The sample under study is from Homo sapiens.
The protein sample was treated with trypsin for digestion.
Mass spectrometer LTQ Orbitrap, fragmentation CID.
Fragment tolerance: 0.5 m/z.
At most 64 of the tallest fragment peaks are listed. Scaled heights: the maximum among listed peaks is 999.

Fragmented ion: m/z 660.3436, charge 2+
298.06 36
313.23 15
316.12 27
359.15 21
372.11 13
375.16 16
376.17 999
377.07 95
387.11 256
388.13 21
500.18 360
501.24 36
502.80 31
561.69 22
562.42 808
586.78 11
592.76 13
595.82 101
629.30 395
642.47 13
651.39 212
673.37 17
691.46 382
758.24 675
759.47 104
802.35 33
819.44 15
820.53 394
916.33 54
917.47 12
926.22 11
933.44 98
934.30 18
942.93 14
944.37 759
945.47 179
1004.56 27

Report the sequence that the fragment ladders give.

The precursor, m/z 660.3436 with charge state 2+, has neutral mass 1318.673 Da.

The y ions, taken from the C-terminus, build up from water plus a proton (19.018):
y1 376.17: +357.15 = K(+229.16)
y2 562.42: +186.25 = W
y3 691.46: +129.04 = E
y4 820.53: +129.07 = E
y5 933.44: +112.91 = L/I
y6 1004.56: +71.12 = A
What remains between the final y ion and the whole peptide (MH+)? 315.12 = possibly E + W

b ions read from the N-terminal end; the starting point is a proton (1.007):
b2 316.12: +315.11 = possibly E + W
b3 387.11: +70.99 = A
b4 500.18: +113.07 = L/I
b5 629.30: +129.12 = E
b6 758.24: +128.94 = E
b7 944.37: +186.13 = W
From the last b ion to the whole peptide (MH+, less water): 357.30 = K(+229.16)

Sequence with mass gaps: {315.11}ALEEWK(+229.16). L stands for leucine or isoleucine, which have the same mass.

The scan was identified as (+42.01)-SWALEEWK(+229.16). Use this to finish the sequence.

Gap 315.11 -> (+42.01)-SW (315.122)
The whole peptide comes to 1318.676 Da, against 1318.673 measured.

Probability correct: 0.99
Marked peaks:
b2-18	298.06
b2	316.12
y1	376.17
y1 13C	377.07
b3	387.11
b3 13C	388.13
b4	500.18
b4 13C	501.24
y6(2+)	502.80
y2	562.42
y7(2+)	595.82
b5	629.30
p-18(2+)	651.39
y3	691.46
b6	758.24
y4-18	802.35
y4	820.53
y5	933.44
y5 13C	934.30
b7	944.37
b7 13C	945.47
y6	1004.56